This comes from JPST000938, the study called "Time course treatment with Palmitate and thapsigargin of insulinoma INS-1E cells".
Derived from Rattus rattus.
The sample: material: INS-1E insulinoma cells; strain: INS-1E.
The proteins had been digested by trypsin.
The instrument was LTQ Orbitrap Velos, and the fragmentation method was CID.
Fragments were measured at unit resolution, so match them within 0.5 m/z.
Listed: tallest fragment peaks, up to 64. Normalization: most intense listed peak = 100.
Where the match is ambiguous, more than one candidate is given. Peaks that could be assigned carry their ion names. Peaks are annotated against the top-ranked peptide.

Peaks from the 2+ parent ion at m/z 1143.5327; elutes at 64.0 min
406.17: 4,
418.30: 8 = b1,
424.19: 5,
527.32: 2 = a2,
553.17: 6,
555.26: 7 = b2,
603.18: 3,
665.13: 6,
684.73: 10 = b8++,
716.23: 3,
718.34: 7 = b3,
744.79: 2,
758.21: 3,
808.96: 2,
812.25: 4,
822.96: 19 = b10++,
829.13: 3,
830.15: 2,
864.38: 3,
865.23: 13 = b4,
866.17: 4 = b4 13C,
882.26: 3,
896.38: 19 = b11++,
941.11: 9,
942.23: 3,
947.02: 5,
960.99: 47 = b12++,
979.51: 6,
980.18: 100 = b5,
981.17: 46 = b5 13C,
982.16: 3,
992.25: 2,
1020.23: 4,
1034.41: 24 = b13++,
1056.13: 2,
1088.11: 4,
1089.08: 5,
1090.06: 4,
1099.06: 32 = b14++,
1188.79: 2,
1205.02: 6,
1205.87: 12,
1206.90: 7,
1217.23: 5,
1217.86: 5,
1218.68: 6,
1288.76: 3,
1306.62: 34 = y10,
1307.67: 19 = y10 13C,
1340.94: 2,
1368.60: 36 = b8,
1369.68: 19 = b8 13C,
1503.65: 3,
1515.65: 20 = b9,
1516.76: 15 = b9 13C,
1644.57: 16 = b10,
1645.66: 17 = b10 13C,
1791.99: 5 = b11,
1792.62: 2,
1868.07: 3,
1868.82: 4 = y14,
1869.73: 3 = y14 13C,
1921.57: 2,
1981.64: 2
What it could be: {"[iTRAQ8plex]-IHYFDPQYFEFEFEA": 0.99}
Molecular formula: C105[13C]7H144N21[15N]O30 | Calculated mass: 2285.0624 Da | Mass error: -5.0 ppm | Protein match: Eukaryotic translation initiation factor 3 subunit I (Eif3i, B0BNA7) | Protein positions: 311-325 | Order not fixed by the main ion series: P6-Y8